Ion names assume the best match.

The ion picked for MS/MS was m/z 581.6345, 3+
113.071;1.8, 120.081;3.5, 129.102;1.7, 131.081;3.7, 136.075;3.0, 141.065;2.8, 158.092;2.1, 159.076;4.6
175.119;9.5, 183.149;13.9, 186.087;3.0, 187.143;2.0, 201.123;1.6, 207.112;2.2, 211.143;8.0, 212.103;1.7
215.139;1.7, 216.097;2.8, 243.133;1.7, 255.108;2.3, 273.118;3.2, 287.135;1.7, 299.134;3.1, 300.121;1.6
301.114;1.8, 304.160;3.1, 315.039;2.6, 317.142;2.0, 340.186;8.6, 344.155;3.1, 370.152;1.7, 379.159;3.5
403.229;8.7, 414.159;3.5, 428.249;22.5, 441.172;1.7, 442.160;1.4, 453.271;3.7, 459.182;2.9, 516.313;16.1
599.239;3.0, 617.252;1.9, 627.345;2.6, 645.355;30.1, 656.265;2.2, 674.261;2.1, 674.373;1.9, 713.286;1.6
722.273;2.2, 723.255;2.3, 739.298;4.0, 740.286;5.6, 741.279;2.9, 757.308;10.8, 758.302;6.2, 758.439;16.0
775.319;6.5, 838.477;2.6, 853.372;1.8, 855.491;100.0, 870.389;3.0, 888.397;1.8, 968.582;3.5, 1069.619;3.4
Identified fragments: 175.119 = y1 | 304.160 = y2 | 403.229 = y3 | 516.313 = y4 | 645.355 = y5 | 758.439 = y6 | 855.491 = y7 | 428.249 = y7^2 | 968.582 = y8 | 1069.619 = y9 | 159.076 = b2 | 273.118 = b3 | 344.155 = b4 | 459.182 = b5 | 775.319 = b8 | 888.397 = b9 | 158.092 = y1-NH3 | 287.135 = y2-NH3 | 627.345 = y5-H2O | 141.065 = b2-H2O | 255.108 = b3-H2O | 441.172 = b5-H2O | 442.160 = b5-NH3 | 656.265 = b7-H2O | 757.308 = b8-H2O | 870.389 = b9-H2O | 131.081 = a2 | 183.149 = internal LP-CO | 186.087 = internal NA | 187.143 = internal TL-CO | 211.143 = internal LP | 215.139 = internal TL | 216.097 = internal TN | 243.133 = internal LE | 299.134 = internal SQT-H2O | 301.114 = internal NAD | 317.142 = internal SQT | 340.186 = internal PLE | 453.271 = internal LPLE
Best match: GTNADSQTLPLEIVER
Reliability: 0.99
Alternative assignments: n/a
Mods: none
Molecular formula: C73H123N21O28
Calculated monoisotopic mass: 1741.8846 Da
Precursor error: -1.7 ppm
Explained intensity: 83%
Bond coverage: 13 of 15
Protein match: Endothelial lipase (LIPG, Q9Y5X9)
Position in protein: 374-389

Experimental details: The sample derives from Homo sapiens. Fragmentation used: HCD.